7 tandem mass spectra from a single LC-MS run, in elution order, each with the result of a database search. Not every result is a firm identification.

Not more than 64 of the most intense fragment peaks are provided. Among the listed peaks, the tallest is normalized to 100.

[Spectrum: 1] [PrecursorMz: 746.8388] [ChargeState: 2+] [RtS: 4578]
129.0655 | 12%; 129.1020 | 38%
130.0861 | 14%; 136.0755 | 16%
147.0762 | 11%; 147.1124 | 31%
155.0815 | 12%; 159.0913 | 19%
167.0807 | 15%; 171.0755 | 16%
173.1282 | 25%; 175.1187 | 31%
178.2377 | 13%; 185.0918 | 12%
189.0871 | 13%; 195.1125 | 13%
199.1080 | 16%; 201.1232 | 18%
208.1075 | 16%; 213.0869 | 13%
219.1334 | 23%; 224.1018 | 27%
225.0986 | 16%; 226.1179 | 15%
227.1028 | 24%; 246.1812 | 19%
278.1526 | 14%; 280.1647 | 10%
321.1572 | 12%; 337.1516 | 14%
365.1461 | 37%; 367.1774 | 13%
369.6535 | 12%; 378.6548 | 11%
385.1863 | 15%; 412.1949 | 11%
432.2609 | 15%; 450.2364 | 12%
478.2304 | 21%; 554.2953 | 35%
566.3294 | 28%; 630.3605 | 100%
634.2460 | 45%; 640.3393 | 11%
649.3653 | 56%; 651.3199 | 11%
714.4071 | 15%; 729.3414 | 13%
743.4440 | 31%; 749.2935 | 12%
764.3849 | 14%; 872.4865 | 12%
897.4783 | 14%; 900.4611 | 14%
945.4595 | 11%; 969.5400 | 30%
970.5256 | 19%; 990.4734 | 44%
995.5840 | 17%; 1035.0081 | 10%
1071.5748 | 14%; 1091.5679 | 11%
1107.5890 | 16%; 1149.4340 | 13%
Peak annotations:
147.1124 → y1+ +K
246.1812 → y2+ +V
432.2609 → y3+ +W
630.3605 → y5+ +PT
743.4440 → y6+ +L
872.4865 → y7+ +E
969.5400 → y8+ +P
129.1020 → y1-H2O+
130.0861 → y1-NH3+
367.1774 → int. PTW-H2O
385.1863 → int. PTW
159.0913 → imm(W)
Rank 1: (pyro)-QGTSS(ph)PELPTWVK
P(correct): 80%
Other contenders: (pyro)-QGTS(ph)SPELPTWVK, 15%
The site of the modification is ambiguous.

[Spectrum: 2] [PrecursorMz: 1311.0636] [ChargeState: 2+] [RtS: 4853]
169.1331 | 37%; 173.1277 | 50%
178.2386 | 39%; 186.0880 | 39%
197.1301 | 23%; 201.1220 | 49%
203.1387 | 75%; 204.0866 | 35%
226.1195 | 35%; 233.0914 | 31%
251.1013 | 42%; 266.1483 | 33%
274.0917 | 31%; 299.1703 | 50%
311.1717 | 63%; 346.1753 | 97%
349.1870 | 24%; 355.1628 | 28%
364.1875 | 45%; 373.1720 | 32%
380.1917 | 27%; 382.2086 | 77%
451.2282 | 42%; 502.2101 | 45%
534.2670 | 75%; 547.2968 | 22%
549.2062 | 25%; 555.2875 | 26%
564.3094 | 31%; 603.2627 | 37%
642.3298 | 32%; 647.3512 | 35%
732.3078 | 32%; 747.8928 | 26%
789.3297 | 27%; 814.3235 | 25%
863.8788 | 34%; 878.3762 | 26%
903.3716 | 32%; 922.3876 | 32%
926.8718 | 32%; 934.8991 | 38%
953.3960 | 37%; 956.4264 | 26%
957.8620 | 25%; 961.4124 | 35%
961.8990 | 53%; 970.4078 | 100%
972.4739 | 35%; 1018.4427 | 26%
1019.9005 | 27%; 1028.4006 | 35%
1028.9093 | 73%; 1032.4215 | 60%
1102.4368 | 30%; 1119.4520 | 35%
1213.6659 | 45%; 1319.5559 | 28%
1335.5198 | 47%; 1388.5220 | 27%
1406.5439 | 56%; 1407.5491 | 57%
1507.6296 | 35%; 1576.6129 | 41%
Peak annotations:
203.1387 → y2+ +LA
373.1720 → b3+ +DKE
502.2101 → b4+ +E
603.2627 → b5+ +T
732.3078 → b6+ +E
789.3297 → b7+ +G
903.3716 → b8+ +N
1032.4215 → b9+ +E
1119.4520 → b10+ +S
1335.5198 → b12+ +SE
1406.5439 → b13+ +A
1507.6296 → b14+ +T
1028.4006 → b19++
226.1195 → b2-H2O+
355.1628 → b3-H2O+
1102.4368 → b10-NH3+
1388.5220 → b13-H2O+
1576.6129 → b15-H3PO4+
926.8718 → b17-H2O++
1019.9005 → b19-NH3++
299.1703 → int. NAI
311.1717 → int. PVN
346.1753 → int. IYS-H2O
364.1875 → int. IYS
382.2086 → int. PVNA
1028.9093 → b19++ isotope
1407.5491 → b13+ isotope
Rank 1: DKEETEGNESSEATS(ph)PVNAIYSLA
P(correct): 95%
Other contenders: none
Modifications: phosphorylation on S15
Formula: C105H166N27O49P
Calculated mass: 2620.1065 Da

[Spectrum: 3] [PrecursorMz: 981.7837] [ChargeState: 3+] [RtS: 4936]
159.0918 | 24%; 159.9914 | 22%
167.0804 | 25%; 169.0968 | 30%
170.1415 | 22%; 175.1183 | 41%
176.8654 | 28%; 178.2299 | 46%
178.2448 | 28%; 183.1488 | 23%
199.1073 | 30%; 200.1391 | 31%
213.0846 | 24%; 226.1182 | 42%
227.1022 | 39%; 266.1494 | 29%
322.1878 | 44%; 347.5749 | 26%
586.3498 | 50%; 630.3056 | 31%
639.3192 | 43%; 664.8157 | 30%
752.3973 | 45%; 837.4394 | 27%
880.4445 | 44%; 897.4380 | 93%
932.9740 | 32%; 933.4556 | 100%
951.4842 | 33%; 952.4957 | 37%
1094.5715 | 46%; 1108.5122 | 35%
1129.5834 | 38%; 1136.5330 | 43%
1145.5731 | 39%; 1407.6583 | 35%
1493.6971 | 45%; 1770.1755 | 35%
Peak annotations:
175.1183 → y1+ +R
322.1878 → y2+ +F
226.1182 → y3++ +E
639.3192 → y5+ +TS
752.3973 → y6+ +L
880.4445 → y7+ +Q
951.4842 → y8+ +A
1493.6971 → y14-H3PO4+
1108.5122 → b10-NH3+
952.4957 → y8+ isotope
Rank 1: TGLEQEEQPLNLSDS(ph)PSSAQLTSEFR
P(correct): 55%
Other contenders: TGLEQEEQPLNLSDSPS(ph)SAQLTSEFR, 15%; TGLEQEEQPLNLSDSPSS(ph)AQLTSEFR, 10%
The site of the modification is ambiguous.

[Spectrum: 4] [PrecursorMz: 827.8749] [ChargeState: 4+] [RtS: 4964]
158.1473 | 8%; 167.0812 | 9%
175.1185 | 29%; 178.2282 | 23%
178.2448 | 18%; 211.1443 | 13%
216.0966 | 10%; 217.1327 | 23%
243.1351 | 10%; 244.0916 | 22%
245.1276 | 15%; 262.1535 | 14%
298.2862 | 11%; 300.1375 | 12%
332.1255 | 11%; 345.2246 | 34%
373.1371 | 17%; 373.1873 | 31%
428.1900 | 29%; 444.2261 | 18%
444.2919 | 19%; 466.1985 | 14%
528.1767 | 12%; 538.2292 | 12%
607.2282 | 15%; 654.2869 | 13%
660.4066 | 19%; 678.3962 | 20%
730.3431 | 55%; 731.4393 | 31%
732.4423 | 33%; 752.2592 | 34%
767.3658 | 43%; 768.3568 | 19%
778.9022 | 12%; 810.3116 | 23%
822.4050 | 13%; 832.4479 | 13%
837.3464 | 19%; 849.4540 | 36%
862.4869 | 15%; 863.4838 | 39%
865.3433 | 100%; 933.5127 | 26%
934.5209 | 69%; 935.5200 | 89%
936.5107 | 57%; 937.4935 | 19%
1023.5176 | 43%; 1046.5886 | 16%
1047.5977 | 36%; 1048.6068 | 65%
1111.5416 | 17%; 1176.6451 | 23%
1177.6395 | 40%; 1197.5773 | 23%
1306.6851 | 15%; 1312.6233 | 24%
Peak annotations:
175.1185 → y1+ +R
345.2246 → y3+ +GL
444.2919 → y4+ +V
678.3962 → y6+ +SF
849.4540 → y8+ +GN
1023.5176 → y10+ +SS
1197.5773 → y12+ +SS
1312.6233 → y13+ +D
752.2592 → b6+
865.3433 → b7+ +I
428.1900 → b4-H3PO4+
654.2869 → b6-H3PO4+
767.3658 → b7-H3PO4+
837.3464 → a7+
373.1873 → int. PFQ
444.2261 → int. PFQA
Rank 1: RSDS(ph)PEIPFQAATGSSDGLDSSSSGNSFVGLR
P(correct): 75%
Other contenders: RS(ph)DSPEIPFQAATGSSDGLDSSSSGNSFVGLR, 15%
The site of the modification is ambiguous.

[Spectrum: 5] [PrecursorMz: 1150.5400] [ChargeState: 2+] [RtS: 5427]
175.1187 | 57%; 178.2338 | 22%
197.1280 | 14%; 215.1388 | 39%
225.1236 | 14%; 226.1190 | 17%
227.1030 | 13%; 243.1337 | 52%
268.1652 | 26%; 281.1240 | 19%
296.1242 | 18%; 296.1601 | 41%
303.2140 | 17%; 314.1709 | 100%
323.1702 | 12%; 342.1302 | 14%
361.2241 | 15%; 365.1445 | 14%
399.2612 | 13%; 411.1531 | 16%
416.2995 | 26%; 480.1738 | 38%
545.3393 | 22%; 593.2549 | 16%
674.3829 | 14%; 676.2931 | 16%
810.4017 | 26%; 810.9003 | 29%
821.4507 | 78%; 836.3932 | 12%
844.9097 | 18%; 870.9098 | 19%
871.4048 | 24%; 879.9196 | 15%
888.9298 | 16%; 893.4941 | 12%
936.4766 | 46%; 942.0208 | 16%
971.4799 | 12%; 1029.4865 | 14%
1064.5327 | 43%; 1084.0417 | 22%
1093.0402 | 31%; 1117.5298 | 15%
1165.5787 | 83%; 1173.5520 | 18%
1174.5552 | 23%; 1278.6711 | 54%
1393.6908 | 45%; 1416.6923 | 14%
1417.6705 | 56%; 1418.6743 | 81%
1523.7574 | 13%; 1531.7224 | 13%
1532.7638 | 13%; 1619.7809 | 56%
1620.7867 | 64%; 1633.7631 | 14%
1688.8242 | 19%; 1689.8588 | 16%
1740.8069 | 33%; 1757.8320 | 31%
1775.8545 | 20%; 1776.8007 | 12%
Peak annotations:
175.1187 → y1+ +R
303.2140 → y2+ +K
416.2995 → y3+ +L
545.3393 → y4+ +E
674.3829 → y5+ +E
821.4507 → y6+ +F
936.4766 → y7+ +D
1064.5327 → y8+ +Q
1165.5787 → y9+ +T
1278.6711 → y10+ +L
1393.6908 → y11+ +D
1619.7809 → y13+ +PE
810.4017 → y13++
1029.4865 → y17++
243.1337 → b2+ +EL
314.1709 → b3+ +A
1688.8242 → y14-H3PO4+
844.9097 → y14-H3PO4++
1775.8545 → y15-H3PO4+
225.1236 → b2-H2O+
296.1601 → b3-H2O+
215.1388 → a2+
227.1030 → int. PE
342.1302 → int. PED
810.9003 → y13++ isotope
1620.7867 → y13+ isotope
Rank 1: ELALSS(ph)PEDLTQDFEELKR
P(correct): 98%
Other contenders: none
Modifications: phosphorylation on S6
Formula: C96H155N24O39P
Calculated mass: 2299.0621 Da

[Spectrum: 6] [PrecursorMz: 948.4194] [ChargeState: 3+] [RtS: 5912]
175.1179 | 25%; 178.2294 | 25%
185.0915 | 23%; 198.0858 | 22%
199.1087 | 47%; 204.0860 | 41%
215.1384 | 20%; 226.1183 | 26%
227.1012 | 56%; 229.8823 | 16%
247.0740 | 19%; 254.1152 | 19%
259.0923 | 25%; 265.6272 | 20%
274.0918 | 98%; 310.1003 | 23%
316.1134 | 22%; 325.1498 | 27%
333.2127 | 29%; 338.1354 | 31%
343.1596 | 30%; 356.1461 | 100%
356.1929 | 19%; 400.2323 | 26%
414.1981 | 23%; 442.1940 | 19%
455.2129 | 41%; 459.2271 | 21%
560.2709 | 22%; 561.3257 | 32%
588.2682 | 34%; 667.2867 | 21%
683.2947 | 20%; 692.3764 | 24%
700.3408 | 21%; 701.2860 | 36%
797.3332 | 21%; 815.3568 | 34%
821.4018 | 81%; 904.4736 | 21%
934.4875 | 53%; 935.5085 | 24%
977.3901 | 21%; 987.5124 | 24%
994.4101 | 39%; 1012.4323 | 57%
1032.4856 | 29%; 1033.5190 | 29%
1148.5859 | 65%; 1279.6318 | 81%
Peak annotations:
333.2127 → y3+ +SVK
561.3257 → y5+ +VE
692.3764 → y6+ +M
821.4018 → y7+ +E
934.4875 → y8+ +L
1148.5859 → y10+ +DV
1279.6318 → y11+ +M
316.1134 → b3+ +EGE
815.3568 → b7+
459.2271 → y8-NH3++
683.2947 → b6-NH3+
797.3332 → b7-H2O+
1012.4323 → b9-H3PO4+
338.1354 → int. PEE-H2O
356.1461 → int. PEE
455.2129 → int. PEEV
Rank 1: EGEKQQDS(ph)QPEEVMDVLEMVESVK
P(correct): 90%
Other contenders: none
Modifications: phosphorylation on S8
Formula: C114H188N29O49PS2
Calculated mass: 2842.2290 Da

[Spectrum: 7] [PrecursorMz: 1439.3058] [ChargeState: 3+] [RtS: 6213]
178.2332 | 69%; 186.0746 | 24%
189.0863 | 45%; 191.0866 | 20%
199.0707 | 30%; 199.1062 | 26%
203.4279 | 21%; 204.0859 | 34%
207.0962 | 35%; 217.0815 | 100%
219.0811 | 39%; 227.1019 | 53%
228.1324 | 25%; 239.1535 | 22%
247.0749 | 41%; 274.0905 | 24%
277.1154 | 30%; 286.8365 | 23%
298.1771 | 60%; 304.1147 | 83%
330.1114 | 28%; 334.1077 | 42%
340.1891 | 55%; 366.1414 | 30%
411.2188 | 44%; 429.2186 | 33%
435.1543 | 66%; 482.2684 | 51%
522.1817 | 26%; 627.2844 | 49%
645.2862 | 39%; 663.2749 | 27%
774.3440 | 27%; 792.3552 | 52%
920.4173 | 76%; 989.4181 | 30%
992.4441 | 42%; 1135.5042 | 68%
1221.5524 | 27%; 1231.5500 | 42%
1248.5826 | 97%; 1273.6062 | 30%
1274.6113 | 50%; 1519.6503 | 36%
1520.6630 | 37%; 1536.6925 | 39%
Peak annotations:
207.0962 → y2+ +TS
298.1771 → b3+ +SPL
429.2186 → b4+ +M
645.2862 → b6+ +SE
792.3552 → b7+ +F
920.4173 → b8+ +Q
1135.5042 → b10+ +SQ
1248.5826 → b11+ +I
1536.6925 → b14+ +SSN
189.0863 → y2-H2O+
304.1147 → y3-H2O+
435.1543 → y4-H2O+
522.1817 → y5-H3PO4+
627.2844 → b6-H2O+
774.3440 → b7-H2O+
1231.5500 → b11-NH3+
1519.6503 → b14-NH3+
199.0707 → int. SE-H2O
199.1062 → int. PE-CO
217.0815 → int. SE
227.1019 → int. PE
228.1324 → int. NL
247.0749 → int. MD
277.1154 → int. EF
411.2188 → int. PELA
1520.6630 → b14-NH3+ isotope
Rank 1: SPLMSEFQSQISSNPELAAIFESIQKDSSSTNLES(ph)MDTS
P(correct): 25%
Other contenders: SPLMSEFQSQISSNPELAAIFESIQKDSSSTNLESMDT(ph)S, 15%; SPLMSEFQSQISSNPELAAIFESIQKDSSS(ph)TNLESMDTS, 10%; SPLMSEFQSQISSNPELAAIFESIQKDSS(ph)STNLESMDTS, 10%
The site of the modification is ambiguous.

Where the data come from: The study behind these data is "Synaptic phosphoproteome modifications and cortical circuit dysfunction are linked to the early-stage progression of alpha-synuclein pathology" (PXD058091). The sample is from Mus musculus. The sample: strain: C57; material: sensorimotor cortex homogenate; treatment: alpha-synuclein preformed fibrils; time: 3 months post-injection; extract: phosphopeptide enrichment (PolyMAC). The protease used was trypsin. The spectra come from Orbitrap Fusion Lumos, and fragmentation was by HCD.